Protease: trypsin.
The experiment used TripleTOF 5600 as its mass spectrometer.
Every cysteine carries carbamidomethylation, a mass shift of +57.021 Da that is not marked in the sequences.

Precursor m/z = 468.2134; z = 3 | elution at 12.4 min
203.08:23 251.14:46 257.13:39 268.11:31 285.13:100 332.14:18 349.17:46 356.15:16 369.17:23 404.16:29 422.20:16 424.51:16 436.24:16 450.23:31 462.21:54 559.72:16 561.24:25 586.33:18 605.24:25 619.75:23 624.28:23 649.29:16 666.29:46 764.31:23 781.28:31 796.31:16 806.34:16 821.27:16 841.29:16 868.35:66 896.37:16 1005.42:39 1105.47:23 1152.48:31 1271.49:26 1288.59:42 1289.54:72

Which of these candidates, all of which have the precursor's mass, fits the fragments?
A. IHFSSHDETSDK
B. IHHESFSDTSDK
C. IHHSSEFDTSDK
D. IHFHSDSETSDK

D, sequence IHFHSDSETSDK. b and y ions matched to peaks: 4 for A, 3 for B, 3 for C and 7 for D.

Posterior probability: 0.99
Interpreted peaks:
251.14: b2
332.14: y3-NH3
349.17: y3
369.17: b6²⁺
462.21: precursor-H2O³⁺
561.24: y5-H2O
619.75: b11-H2O²⁺
666.29: y6
806.34: b7-H2O
868.35: y8
1005.42: y9
1152.48: y10
1289.54: y11